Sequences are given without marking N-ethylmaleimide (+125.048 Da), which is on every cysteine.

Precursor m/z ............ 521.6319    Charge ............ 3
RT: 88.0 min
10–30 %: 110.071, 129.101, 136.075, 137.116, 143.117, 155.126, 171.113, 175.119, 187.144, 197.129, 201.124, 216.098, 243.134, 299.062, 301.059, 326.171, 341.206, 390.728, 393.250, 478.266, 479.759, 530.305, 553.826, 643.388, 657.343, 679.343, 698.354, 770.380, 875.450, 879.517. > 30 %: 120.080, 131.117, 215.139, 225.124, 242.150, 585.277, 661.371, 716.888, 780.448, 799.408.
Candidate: LQSQNLVHLLQNR (firm)
Mods: none | Calculated monoisotopic mass: 1561.8689 Da | Bond coverage: 7 of 12 | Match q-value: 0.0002 | Organism: Drosophila melanogaster
What each peak is: 110.071 Imm-H, 175.119 y1, 225.124 b2-NH3, 242.150 b2, 390.728 y6^2, 530.305 y4, 553.826 y9^2, 643.388 y5, 661.371 y11^2, 716.888 y12-NH3^2, 780.448 y6, 879.517 y7

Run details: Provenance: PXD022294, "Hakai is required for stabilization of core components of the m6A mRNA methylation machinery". Material from Drosophila melanogaster was analysed. Sample details: strain: S2R+; material: cells; silac mix: Hakai knockdown (heavy) vs lacZ control knockdown (light), forward. Proteolysis: trypsin. The instrument in this experiment was Q Exactive Plus; ions were fragmented by HCD.